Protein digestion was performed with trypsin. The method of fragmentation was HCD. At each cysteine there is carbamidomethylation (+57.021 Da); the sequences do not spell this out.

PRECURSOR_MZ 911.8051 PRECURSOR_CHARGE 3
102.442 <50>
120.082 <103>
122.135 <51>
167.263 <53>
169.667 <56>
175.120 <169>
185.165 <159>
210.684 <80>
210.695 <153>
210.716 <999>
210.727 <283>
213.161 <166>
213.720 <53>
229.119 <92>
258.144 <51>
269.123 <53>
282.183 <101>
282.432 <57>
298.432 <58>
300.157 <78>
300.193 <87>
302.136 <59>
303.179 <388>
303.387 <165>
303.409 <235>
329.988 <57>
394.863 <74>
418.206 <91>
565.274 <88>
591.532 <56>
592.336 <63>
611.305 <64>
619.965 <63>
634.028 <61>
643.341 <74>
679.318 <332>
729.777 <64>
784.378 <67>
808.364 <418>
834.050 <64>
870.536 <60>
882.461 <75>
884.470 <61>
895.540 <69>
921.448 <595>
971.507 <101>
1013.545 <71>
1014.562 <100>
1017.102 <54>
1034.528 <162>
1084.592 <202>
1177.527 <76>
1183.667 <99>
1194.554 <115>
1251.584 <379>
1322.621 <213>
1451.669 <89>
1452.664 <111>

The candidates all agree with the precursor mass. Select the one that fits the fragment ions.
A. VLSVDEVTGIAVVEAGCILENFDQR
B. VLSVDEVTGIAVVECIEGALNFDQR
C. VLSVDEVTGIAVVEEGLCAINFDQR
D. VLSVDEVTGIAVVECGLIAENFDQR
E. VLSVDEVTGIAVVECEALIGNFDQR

VLSVDEVTGIAVVEAGCILENFDQR, choice A. Match counts for b and y ions: 17 for A, 13 for B, 13 for C, 14 for D and 13 for E.

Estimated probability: 99%
Fragment annotation:
120.082,F immonium
175.120,y(1)
185.165,a(2)
213.161,b(2)
229.119,EV internal
258.144,VTG internal
282.183,b(3)-H2O
300.157,VEA internal
300.193,b(3)
302.136,SVD internal
303.179,y(2)
418.206,y(3)
565.274,y(4)
679.318,y(5)
808.364,y(6)
882.461,b(9)-H2O
921.448,y(7)
1013.545,b(10)
1034.528,y(8)
1084.592,b(11)
1177.527,y(9)-NH3
1183.667,b(12)
1194.554,y(9)
1251.584,y(10)
1322.621,y(11)
1451.669,y(12)
1452.664,y(12) iso1